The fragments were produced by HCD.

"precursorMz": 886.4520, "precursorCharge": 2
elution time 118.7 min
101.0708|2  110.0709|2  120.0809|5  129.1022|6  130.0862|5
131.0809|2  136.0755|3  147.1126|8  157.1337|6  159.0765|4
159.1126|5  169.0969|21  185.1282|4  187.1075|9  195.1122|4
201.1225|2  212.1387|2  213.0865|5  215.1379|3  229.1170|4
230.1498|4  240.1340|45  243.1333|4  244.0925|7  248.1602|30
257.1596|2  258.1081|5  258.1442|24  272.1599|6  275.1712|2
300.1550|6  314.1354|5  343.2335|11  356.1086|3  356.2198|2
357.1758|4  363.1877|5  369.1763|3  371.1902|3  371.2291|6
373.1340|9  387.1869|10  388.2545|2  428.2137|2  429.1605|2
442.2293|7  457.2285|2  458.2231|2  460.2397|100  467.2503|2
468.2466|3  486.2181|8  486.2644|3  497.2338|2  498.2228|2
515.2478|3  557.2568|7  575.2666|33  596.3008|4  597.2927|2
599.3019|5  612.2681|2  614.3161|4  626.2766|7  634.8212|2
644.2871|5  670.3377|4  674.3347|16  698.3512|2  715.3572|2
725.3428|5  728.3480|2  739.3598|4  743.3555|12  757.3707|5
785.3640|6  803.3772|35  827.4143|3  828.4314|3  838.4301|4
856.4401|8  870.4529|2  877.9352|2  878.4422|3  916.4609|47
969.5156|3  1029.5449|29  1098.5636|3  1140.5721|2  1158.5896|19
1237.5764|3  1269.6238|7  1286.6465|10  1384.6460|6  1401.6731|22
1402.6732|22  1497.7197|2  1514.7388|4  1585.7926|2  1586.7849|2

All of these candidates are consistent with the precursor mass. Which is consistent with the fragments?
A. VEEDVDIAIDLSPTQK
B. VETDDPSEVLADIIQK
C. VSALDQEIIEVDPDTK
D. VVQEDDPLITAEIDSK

It is C, VSALDQEIIEVDPDTK.

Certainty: confident, 99%
Ion assignments: 147.1126 = y1 | 248.1602 = y2 | 363.1877 = y3 | 460.2397 = y4 | 575.2666 = y5 | 674.3347 = y6 | 803.3772 = y7 | 916.4609 = y8 | 1029.5449 = y9 | 1158.5896 = y10 | 1286.6465 = y11 | 1401.6731 = y12 | 1585.7926 = y14 | 187.1075 = b2 | 258.1442 = b3 | 371.2291 = b4 | 614.3161 = b6 | 743.3555 = b7 | 856.4401 = b8 | 969.5156 = b9 | 1098.5636 = b10 | 129.1022 = y1-H2O | 130.0862 = y1-NH3 | 442.2293 = y4-H2O | 557.2568 = y5-H2O | 785.3640 = y7-H2O | 1140.5721 = y10-H2O | 1269.6238 = y11-NH3 | 634.8212 = y11-H2O²⁺ | 1384.6460 = y12-NH3 | 1497.7197 = y13-NH3 | 169.0969 = b2-H2O | 240.1340 = b3-H2O | 468.2466 = b5-H2O | 596.3008 = b6-H2O | 597.2927 = b6-NH3 | 725.3428 = b7-H2O | 838.4301 = b8-H2O | 159.1126 = a2 | 230.1498 = a3 | 343.2335 = a4 | 715.3572 = a7 | 877.9352 = parent-NH3²⁺ | 131.0809 = SA-CO internal | 157.1337 = AL-CO internal | 159.0765 = SA internal | 185.1282 = AL internal | 201.1225 = LD-CO internal | 213.0865 = DP internal | 215.1379 = EI-CO internal | 229.1170 = LD internal | 243.1333 = EI internal | 244.0925 = DQ internal | 258.1081 = QE internal | 272.1599 = SAL internal | 300.1550 = ALD internal | 314.1354 = PDT internal | 356.2198 = EII internal | 357.1758 = LDQ internal | 371.1902 = QEI internal | 373.1340 = DQE internal | 387.1869 = SALD internal | 428.2137 = ALDQ internal | 429.1605 = DPDT internal | 457.2285 = IEVD internal | 486.2181 = LDQE internal | 101.0708 = immonium Q | 878.4422 = parent-NH3²⁺ iso1 | 1402.6732 = y12 iso1 | 1586.7849 = y14 iso1